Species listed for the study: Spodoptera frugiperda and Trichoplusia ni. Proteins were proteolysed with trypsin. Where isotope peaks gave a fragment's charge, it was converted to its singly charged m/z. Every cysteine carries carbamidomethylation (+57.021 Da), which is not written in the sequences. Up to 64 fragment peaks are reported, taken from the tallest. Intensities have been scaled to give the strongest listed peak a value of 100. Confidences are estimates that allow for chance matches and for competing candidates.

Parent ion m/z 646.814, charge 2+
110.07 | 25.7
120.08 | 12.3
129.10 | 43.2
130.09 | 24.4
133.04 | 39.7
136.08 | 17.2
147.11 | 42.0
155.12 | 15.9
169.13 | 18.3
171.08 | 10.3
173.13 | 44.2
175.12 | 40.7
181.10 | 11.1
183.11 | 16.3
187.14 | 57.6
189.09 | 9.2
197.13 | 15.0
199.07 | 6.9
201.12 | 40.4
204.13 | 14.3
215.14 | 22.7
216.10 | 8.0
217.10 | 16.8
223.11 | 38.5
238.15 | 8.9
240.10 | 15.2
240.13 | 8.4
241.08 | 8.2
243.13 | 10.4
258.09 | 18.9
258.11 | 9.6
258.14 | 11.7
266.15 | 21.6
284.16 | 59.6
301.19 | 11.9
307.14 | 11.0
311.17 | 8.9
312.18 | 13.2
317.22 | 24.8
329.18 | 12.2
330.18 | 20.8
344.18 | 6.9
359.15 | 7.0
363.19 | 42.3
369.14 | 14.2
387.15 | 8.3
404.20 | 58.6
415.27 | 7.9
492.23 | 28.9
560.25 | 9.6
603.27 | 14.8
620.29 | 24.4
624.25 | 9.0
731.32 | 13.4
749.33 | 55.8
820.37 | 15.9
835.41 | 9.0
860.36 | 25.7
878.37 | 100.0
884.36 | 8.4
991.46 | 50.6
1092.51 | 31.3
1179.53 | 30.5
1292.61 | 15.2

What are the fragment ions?
147.11 -> y1 | 363.19 -> y3 | 492.23 -> y4 | 620.29 -> y5 | 749.33 -> y6 | 878.37 -> y7 | 991.46 -> y8 | 1092.51 -> y9 | 1179.53 -> y10 | 201.12 -> b2 | 129.10 -> y1-H2O | 130.09 -> y1-NH3 | 258.14 -> y2-H2O | 603.27 -> y5-NH3 | 731.32 -> y6-H2O | 860.36 -> y7-H2O | 183.11 -> b2-H2O | 284.16 -> b3-H2O | 173.13 -> a2 | 171.08 -> int(ST-H2O) | 187.14 -> int(TL-CO) | 189.09 -> int(ST) | 197.13 -> int(TL-H2O) | 215.14 -> int(TL) | 240.10 -> int(EQ-H2O) | 243.13 -> int(LE) | 258.11 -> int(EQ) | 344.18 -> int(TLE) | 369.14 -> int(EEQ-H2O) | 387.15 -> int(EEQ)

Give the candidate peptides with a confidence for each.
LSTLEEQESEK
P(correct): 0.99

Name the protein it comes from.
Uncharacterized protein LOC118268231 (LOC118268231, A0A9R0EJR1, Spodoptera frugiperda), residues 138 to 148 (other genes whose proteins hold it: 2).

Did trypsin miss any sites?
Zero missed sites.

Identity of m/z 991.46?
The identity of the m/z 991.46 peak is y8: the last 8 residues (LEEQESEK), charge 1+.

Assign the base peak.
The peak at m/z 878.37 is the ion y7, which here means the last 7 residues (EEQESEK), charge 1+.